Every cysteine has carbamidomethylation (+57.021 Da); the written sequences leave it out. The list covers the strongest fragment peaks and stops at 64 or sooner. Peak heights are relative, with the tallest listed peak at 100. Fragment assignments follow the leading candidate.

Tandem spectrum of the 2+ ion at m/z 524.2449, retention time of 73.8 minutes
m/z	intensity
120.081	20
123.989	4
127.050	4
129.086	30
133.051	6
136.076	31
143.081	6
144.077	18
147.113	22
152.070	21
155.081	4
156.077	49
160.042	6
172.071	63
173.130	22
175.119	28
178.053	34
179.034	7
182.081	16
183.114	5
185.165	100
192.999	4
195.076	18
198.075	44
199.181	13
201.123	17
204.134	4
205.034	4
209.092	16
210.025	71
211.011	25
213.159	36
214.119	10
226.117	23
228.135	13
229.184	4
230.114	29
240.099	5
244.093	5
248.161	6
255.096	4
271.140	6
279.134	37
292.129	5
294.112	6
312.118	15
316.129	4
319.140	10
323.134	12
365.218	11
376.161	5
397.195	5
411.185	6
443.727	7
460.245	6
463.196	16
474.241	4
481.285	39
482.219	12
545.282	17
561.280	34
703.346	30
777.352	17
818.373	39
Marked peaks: 175.119 [y(1)+], 474.241 [y(4)+], 545.282 [y(5)+], 703.346 [y(7)+], 818.373 [y(8)+], 230.114 [b(2)+]
ID: TQDGTAQGNR (prob. 90%)
Chemical formula: C39H66N16O18; Monoisotopic mass: 1046.4741 Da; Bonds covered: 5 of 9; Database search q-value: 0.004; From protein: Integrin beta-4 (ITGB4, P16144); Location: 1028-1037; Taxon: Homo sapiens; Residues the ladder does not order: T1-Q2, G4-T5, Q7-N9

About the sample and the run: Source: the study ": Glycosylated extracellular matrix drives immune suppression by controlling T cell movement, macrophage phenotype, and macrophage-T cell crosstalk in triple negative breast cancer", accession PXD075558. This sample is of Homo sapiens origin. Proteins were subjected to digestion with trypsin. The measurements were made on Q Exactive.